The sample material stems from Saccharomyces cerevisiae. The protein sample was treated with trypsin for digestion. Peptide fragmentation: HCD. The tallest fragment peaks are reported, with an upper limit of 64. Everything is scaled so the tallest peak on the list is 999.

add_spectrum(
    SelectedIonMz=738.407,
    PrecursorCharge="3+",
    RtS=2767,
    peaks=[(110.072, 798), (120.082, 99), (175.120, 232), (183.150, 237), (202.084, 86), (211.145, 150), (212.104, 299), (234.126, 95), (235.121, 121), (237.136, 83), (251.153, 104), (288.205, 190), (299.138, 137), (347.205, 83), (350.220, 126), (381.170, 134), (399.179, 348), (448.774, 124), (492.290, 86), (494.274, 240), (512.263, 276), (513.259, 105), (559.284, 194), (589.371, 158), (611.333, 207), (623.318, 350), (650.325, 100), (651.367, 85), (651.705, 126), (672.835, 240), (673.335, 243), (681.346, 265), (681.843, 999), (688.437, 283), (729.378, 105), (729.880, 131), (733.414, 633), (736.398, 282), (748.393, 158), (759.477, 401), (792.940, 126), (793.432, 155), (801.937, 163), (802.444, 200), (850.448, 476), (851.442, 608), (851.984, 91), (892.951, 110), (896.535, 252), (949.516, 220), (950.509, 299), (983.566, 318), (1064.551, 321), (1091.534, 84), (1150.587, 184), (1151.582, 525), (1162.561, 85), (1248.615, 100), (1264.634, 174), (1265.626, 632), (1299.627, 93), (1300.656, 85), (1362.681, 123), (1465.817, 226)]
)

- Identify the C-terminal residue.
  Arginine, R.

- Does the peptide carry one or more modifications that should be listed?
  No reportable modification.

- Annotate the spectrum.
  175.120 is y1+ +R, 288.205 is y2+ +I, 589.371 is y5+ +LST, 688.437 is y6+ +V, 759.477 is y7+ +A, 896.535 is y8+ +H, 448.774 is y8++, 983.566 is y9+ +S, 492.290 is y9++, 1465.817 is y14+, 733.414 is y14++, 801.937 is y15++ +H, 651.367 is y18+++ +HLV, 399.179 is b3+ +NFH, 512.263 is b4+ +L, 611.333 is b5+ +V, 748.393 is b6+ +H, 559.284 is b10++, 792.940 is y15-H2O++, 793.432 is y15-NH3++, 381.170 is b3-H2O+, 1300.656 is b12-NH3+, 234.126 is a2+, 350.220 is int HLV, 110.072 is imm(H), 120.082 is imm(F), 651.705 is y18+++ M+1, 802.444 is y15++ M+1

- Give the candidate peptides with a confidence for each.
  NFHLVHPSANISHAVLSTIR
How sure: 99%